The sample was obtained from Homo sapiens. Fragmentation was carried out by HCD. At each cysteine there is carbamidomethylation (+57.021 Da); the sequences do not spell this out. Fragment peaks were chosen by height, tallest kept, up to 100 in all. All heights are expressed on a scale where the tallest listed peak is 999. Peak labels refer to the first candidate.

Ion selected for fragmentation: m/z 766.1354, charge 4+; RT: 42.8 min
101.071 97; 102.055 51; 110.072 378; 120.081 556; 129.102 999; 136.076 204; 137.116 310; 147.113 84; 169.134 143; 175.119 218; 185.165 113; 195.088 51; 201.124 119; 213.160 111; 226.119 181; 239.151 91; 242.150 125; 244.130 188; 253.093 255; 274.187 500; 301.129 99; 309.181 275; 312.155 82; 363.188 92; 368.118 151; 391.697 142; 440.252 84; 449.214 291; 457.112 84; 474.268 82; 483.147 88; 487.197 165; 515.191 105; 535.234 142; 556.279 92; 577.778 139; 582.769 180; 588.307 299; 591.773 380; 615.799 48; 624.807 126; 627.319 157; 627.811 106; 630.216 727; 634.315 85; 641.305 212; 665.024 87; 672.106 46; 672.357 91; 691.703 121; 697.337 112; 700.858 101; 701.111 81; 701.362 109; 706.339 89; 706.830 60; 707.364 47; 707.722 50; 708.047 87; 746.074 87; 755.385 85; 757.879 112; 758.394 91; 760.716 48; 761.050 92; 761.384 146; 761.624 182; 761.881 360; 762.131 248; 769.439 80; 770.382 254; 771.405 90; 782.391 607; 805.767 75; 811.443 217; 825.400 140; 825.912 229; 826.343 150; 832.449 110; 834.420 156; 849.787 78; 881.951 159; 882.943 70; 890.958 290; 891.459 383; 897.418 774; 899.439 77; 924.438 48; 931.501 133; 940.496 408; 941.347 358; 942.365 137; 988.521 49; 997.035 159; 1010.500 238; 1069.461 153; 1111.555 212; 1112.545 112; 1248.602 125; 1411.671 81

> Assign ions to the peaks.
immonium Q = 101.071; immonium E = 102.055; immonium H = 110.072; immonium F = 120.081; immonium Y = 136.076; y1 = 175.119; internal IV-CO = 185.165; internal GH = 195.088; internal IV = 213.160; internal LQ = 242.150; internal DK = 244.130; internal DH = 253.093; y2 = 274.187; internal YH = 301.129; internal DPV = 312.155; y6 2+ = 363.188; internal DDH = 368.118; y7 2+ = 391.697; internal PVDK = 440.252; y8 2+ = 449.214; y4 = 474.268; internal DDHD = 483.147; a4 = 487.197; b4 = 515.191; b9 2+ = 535.234; y10 2+ = 556.279; b10-H2O 2+ = 582.769; y5 = 588.307; b10 2+ = 591.773; y11-H2O 2+ = 615.799; y11 2+ = 624.807; b5 = 630.216; b11 2+ = 641.305; y17 3+ = 665.024; y12-H2O 2+ = 697.337; y12 2+ = 706.339; y6-H2O = 707.364; y18 3+ = 707.722; y19 3+ = 746.074; b19 3+ = 760.716; b19 3+ M+1 = 761.050; y13-H2O 2+ = 761.384; precursor-H2O 4+ = 761.624; b13 2+ = 761.881; y13 2+ = 770.382; y7 = 782.391; y21 3+ = 811.443; b21 3+ = 825.400; b7 = 826.343; y14 2+ = 834.420; y22 3+ = 849.787; y15-H2O 2+ = 881.951; y15 2+ = 890.958; y15 2+ M+1 = 891.459; y8 = 897.418; y16-H2O 2+ = 931.501; y16 2+ = 940.496; y17-NH3 2+ = 988.521; y17 2+ = 997.035; y9 = 1010.500; b9 = 1069.461; y10 = 1111.555; y11 = 1248.602; y12 = 1411.671

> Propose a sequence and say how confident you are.
FDDHDPVDKIVLQKYHTIN[Deamidated]GHNAEVR [99%]

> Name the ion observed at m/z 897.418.
m/z 897.418 = y8; the last 8 residues (NGHNAEVR), charge 1+.

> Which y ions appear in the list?
y1, y2, y4, y5, y6, y7, y8, y9, y10, y11, y12, y13, y14, y15, y16, y17, y18, y19, y21 and y22.